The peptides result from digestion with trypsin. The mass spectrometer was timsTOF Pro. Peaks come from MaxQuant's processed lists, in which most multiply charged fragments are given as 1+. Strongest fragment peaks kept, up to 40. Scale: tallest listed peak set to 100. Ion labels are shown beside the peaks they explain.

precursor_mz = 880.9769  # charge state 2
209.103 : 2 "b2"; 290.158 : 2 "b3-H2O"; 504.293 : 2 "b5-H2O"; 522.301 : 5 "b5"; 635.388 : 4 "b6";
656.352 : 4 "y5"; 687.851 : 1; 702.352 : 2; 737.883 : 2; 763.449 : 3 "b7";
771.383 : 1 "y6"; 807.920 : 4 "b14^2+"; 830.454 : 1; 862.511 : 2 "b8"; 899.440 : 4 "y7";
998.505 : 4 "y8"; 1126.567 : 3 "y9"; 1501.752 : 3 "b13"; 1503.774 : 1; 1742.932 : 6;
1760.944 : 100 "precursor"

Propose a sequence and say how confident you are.
#1 HAVTLLQVQDC[+57.0215]HVLK [0.99]

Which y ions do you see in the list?
y5, y6, y7, y8 and y9.

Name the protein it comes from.
Large ribosomal subunit protein uL3m (Mrpl3, Q99N95), residues 117 to 131.